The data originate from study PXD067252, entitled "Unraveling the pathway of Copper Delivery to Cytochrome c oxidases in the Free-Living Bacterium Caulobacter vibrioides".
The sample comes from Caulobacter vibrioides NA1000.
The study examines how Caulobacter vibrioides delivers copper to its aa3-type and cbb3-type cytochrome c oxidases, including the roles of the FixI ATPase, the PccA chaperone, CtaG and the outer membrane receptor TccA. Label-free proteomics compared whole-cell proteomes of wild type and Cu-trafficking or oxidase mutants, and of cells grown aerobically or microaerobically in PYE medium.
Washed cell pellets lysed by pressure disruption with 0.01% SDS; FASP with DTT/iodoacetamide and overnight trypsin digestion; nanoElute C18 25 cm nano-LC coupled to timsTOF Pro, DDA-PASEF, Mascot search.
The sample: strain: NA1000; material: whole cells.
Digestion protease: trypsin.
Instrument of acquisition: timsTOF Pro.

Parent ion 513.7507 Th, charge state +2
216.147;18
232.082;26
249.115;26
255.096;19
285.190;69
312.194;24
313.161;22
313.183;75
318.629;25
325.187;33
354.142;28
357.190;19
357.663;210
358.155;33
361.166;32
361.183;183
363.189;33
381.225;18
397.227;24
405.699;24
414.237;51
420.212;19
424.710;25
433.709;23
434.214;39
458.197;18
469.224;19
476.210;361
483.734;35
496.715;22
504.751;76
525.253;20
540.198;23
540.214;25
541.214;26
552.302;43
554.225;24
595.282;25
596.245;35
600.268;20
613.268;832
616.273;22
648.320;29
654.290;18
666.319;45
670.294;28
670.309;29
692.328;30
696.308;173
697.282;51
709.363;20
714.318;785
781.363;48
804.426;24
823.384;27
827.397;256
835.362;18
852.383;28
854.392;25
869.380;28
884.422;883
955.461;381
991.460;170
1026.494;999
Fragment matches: 361.183 y3 +ADR | 476.210 y4 +D | 613.268 y5 +H | 714.318 y6 +T | 357.663 y6++ | 827.397 y7 +L | 884.422 y8 +G | 955.461 y9 +A | 313.183 b4 | 414.237 b5 +T | 666.319 b7 +HD | 852.383 b9 +AD | 458.197 y4-H2O | 596.245 y5-NH3 | 696.308 y6-H2O | 697.282 y6-NH3 | 433.709 y8-H2O++ | 469.224 y9-H2O++ | 285.190 a4 | 504.751 p-H2O++ | 1026.494 p | 354.142 int. THD
Candidates, best first:
1) AAGLTHDADR, 99%
Chemical formula: C41H67N15O16; Calculated monoisotopic mass: 1025.4890 Da; Precursor mass error: -2.1 ppm; Intensity explained: 82%; Backbone bonds with an ion: 8 of 9; Source protein: Lysophospholipase L2 (CCNA_01808, A0A0H3C897); Location: 229-238; Taxon: Caulobacter vibrioides; Observed mass: 1025.487 Da